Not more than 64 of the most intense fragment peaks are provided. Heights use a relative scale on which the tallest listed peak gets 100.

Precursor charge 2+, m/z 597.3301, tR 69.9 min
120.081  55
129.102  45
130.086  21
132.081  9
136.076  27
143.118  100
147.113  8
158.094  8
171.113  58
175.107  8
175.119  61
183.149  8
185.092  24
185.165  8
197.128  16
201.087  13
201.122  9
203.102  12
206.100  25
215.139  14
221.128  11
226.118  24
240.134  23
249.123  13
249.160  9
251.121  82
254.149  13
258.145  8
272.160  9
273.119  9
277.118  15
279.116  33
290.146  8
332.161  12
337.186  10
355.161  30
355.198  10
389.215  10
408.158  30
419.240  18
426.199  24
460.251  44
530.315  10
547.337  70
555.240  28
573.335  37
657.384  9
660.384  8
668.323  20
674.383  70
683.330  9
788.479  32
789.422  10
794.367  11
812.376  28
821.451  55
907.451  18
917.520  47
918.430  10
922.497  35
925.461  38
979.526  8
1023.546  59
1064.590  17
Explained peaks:
175.119 y1
290.146 y2
389.215 y3
460.251 y4
573.335 y5
674.383 y6
821.451 y7
922.497 y8
1023.546 y9
171.113 b2
272.160 b3
158.094 y1-NH3
273.119 y2-NH3
254.149 b3-H2O
355.198 b4-H2O
143.118 a2
120.081 immonium F
Ranked matches:
1. AVTTFTIAVDR - 99%
Mods: none | Formula: C53H88N14O17 | Calculated mass: 1192.6452 Da | Matched intensity: 40% | Cleavages seen: 9 of 10 | Observed mass: 1192.646 Da

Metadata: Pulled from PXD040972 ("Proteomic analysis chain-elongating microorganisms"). The digesting enzyme was trypsin. Acquired on Q Exactive with HCD.